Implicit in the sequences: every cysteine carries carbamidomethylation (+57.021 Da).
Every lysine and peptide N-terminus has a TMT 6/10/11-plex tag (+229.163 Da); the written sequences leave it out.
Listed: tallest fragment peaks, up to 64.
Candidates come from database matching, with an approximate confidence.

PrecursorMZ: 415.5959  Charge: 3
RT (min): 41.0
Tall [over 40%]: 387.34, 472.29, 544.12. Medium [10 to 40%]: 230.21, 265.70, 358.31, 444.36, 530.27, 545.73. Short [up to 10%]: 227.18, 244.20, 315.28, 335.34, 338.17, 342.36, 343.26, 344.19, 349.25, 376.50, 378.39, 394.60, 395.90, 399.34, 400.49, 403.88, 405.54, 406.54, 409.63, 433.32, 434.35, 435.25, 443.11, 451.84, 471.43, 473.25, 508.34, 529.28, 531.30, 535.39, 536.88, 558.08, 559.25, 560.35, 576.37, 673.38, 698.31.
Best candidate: IESRPGK
Assignment confidence: almost certain
Modifications: only the fixed ones
Chemical formula: C49[13C]8H99N13[15N]2O15
Precursor error: +0.4 ppm
Backbone bonds with an ion: 5 of 6
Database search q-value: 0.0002
Organism: Paratrimastix pyriformis
Neutral mass: 1243.766 Da
Order not fixed by the main ion series: G6-K7
Ions assigned: 433.32 is y2, 530.27 is y3, 265.70 is y3(2+), 387.34 is y5(2+), 451.84 is y6(2+), 343.26 is b1, 472.29 is b2, 559.25 is b3, 444.36 is a2, 358.31 is b4(2+) or y1-H2O, 434.35 is y2 isotope, 473.25 is b2 isotope, 560.35 is b3 isotope

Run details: Taxon: Paratrimastix pyriformis. Proteolysis was carried out with trypsin. Mass spectrometer Orbitrap Fusion, fragmentation CID. Fragment m/z values are accurate only to about 0.5.